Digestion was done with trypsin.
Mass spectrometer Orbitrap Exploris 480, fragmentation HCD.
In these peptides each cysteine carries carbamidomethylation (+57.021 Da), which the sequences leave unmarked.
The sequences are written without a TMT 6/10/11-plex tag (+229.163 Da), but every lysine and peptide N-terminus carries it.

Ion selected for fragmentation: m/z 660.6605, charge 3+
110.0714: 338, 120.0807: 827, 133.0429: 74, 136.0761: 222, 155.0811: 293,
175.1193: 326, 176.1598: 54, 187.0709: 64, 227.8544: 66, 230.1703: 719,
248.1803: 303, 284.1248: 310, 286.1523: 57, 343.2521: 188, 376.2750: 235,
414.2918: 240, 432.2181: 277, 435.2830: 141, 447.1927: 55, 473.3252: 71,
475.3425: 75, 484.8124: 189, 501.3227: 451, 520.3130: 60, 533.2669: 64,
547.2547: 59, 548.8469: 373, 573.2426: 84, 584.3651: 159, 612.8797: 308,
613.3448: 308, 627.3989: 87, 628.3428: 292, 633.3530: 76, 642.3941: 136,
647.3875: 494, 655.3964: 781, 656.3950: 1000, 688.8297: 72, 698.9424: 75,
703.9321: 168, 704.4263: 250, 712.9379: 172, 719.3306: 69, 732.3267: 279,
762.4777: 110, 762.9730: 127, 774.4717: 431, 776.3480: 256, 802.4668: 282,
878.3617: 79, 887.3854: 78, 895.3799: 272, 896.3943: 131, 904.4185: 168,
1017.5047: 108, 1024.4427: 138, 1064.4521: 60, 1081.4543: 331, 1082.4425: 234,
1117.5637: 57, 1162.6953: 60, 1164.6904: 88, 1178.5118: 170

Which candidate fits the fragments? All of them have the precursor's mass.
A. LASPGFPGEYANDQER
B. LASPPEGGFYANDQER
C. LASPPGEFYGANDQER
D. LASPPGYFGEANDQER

LASPGFPGEYANDQER, candidate A. Looking at matched b and y ions, we get 13 for A, 8 for B, 7 for C and 7 for D.

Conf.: almost certain, 99%
What each peak is:
F immonium: 120.0807
Y immonium: 136.0761
y1: 175.1193
tag ion: 230.1703
internal PGE: 284.1248
y2-H2O: 286.1523
b1: 343.2521
b2: 414.2918
y3: 432.2181
a3: 473.3252
b3: 501.3227
y4: 547.2547
a5: 627.3989
b5: 655.3964
y6: 732.3267
a6: 774.4717
b6: 802.4668
y7-NH3: 878.3617
y7: 895.3799
y8: 1024.4427
y9: 1081.4543
y10: 1178.5118